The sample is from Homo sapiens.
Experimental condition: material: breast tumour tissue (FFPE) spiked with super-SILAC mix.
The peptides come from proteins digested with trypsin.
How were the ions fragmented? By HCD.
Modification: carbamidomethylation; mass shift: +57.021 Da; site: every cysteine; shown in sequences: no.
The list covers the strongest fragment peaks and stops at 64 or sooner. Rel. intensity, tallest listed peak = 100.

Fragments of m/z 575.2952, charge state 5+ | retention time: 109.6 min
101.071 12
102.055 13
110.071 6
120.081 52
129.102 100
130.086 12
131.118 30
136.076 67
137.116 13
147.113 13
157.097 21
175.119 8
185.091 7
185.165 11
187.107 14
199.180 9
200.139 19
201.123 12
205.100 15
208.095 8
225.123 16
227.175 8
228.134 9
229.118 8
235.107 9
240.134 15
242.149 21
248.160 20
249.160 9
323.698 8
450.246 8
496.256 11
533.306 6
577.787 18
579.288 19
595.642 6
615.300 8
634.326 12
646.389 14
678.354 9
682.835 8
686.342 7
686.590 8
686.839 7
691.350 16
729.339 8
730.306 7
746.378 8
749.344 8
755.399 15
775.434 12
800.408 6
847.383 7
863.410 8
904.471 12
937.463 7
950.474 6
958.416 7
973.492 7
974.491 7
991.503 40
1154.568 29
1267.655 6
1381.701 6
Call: LQTMKEELDFQKNIYSEELRETK
Confidence: almost certain
Elemental formula: C125H202N32O43S
Error: +2.5 ppm
Explained intensity: 68%
Backbone bonds with an ion: 15 of 22
Protein's organism: Homo sapiens
Precursor neutral mass: 2871.440 Da
Residues whose order the peaks leave open: L1-Q2, T3-M4, K5-L8, F10-Q11, R20-E21
Peaks accounted for:
147.113 → y1
248.160 → y2
533.306 → y4
646.389 → y5
323.698 → y5^2
775.434 → y6
904.471 → y7
991.503 → y8
496.256 → y8^2
1154.568 → y9
577.787 → y9^2
1267.655 → y10
634.326 → y10^2
1381.701 → y11
691.350 → y11^2
755.399 → y12^2
595.642 → y14^3
950.474 → y15^2
800.408 → y19^3
242.149 → b2
973.492 → b8
746.378 → b12^2
129.102 → y1-18
130.086 → y1-17
682.835 → y11-17^2
225.123 → b2-17
200.139 → int. NI-28
201.123 → int. LD-28
228.134 → int. NI
229.118 → int. LD
101.071 → immonium Q
102.055 → immonium E
120.081 → immonium F
136.076 → immonium Y
974.491 → b8 M+1